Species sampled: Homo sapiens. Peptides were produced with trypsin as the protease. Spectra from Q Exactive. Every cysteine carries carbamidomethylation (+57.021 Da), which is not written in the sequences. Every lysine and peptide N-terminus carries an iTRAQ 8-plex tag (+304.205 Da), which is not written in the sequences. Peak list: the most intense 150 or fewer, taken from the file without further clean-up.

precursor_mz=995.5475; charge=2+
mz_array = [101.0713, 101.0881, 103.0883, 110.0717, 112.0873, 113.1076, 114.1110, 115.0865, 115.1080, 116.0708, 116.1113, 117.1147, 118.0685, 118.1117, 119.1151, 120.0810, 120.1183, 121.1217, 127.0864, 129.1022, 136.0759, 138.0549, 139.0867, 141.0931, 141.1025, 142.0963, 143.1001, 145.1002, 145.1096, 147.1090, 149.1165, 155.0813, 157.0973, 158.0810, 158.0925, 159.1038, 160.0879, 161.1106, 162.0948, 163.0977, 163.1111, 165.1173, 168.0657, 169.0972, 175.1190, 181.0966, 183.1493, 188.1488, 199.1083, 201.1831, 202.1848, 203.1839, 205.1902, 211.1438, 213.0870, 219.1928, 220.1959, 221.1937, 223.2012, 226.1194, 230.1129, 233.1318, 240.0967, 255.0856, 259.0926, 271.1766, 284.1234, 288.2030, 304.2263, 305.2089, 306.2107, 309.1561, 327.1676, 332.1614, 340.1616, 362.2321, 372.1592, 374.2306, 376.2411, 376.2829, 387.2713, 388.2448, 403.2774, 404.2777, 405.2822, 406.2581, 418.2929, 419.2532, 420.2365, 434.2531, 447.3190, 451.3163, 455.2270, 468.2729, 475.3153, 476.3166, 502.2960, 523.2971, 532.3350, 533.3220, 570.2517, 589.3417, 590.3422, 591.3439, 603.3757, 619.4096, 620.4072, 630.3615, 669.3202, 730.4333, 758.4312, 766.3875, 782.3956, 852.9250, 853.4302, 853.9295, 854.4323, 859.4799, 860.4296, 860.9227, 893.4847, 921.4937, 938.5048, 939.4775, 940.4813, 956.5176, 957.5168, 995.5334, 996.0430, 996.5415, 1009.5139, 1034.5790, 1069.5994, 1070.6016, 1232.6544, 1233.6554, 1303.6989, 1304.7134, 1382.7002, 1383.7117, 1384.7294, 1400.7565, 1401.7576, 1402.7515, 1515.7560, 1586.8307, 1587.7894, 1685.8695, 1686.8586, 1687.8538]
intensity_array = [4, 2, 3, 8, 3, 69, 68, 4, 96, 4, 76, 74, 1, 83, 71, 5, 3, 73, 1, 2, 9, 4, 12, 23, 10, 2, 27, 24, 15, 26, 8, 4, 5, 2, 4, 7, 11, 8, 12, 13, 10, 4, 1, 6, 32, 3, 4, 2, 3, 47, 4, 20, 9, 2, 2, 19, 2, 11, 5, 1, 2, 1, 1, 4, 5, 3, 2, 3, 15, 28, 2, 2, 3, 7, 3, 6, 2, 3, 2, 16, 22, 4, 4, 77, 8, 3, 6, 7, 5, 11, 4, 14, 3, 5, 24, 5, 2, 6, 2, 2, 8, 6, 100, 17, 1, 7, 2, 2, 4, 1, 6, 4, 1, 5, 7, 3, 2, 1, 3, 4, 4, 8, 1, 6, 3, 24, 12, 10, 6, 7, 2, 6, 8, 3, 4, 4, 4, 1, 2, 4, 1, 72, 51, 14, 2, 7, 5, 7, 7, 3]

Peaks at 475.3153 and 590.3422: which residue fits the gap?
The spacing of 115.0269 matches aspartate (D), whose residue mass is 115.0269.

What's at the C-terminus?
Arginine [R].

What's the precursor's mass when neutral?
1989.080 Da, from (m/z − 1.00728) × 2.

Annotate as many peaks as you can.
175.1190 (y1 +R); 288.2030 (y2 +L); 387.2713 (y3 +V); 502.2960 (y4 +D); 630.3615 (y5 +Q); 956.5176 (y8 +PTQ); 1069.5994 (y9 +L); 1232.6544 (y10 +Y); 1303.6989 (y11 +A); 1400.7565 (y12 +P); 1515.7560 (y13 +D); 1586.8307 (y14 +A); 404.2777 (b1 +V); 475.3153 (b2 +A); 590.3422 (b3 +D); 758.4312 (b5 +PA); 921.4937 (b6 +Y); 1034.5790 (b7 +L); 158.0925 (y1-NH3); 271.1766 (y2-NH3); 938.5048 (y8-H2O); 939.4775 (y8-NH3); 1383.7117 (y12-NH3); 1685.8695 (b13-NH3); 376.2829 (a1); 447.3190 (a2); 730.4333 (a5); 141.1025 (int(PA-CO)); 169.0972 (int(PA)); 181.0966 (int(PT-H2O)); 183.1493 (int(LP-CO)); 199.1083 (int(PT)); 211.1438 (int(LP)); 213.0870 (int(DP)); 230.1129 (int(TQ)); 284.1234 (int(ADP)); 309.1561 (int(PTQ-H2O)); 327.1676 (int(PTQ)); 332.1614 (int(PAY)); 455.2270 (int(PTQQ)); 570.2517 (int(PTQQD)); 669.3202 (int(PTQQDV)); 101.0713 (imm(Q)); 112.0873 (imm(R-NH3)); 136.0759 (imm(Y)); 113.1076 (tag reporter); 114.1110 (tag reporter); 115.1080 (tag reporter); 116.1113 (tag reporter); 117.1147 (tag reporter); 118.1117 (tag reporter); 119.1151 (tag reporter); 120.1183 (tag reporter); 121.1217 (tag reporter); 405.2822 (b1 isotope); 476.3166 (b2 isotope); 591.3439 (b3 isotope); 940.4813 (y8-NH3 isotope); 957.5168 (y8 isotope); 1070.6016 (y9 isotope); 1233.6554 (y10 isotope); 1304.7134 (y11 isotope); 1401.7576 (y12 isotope); 1402.7515 (y12 2nd isotope); 1686.8586 (b13-NH3 isotope); 1687.8538 (b13-NH3 2nd isotope)

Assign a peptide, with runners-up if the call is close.
VADPAYLPTQQDVLR
Match confidence: high

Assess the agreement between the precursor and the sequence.
The mass error is -1.7 ppm, as the calculated m/z is 995.5492.

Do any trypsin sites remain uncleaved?
No missed cleavages.

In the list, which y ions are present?
y1, y2, y3, y4, y5, y8, y9, y10, y11, y12, y13 and y14.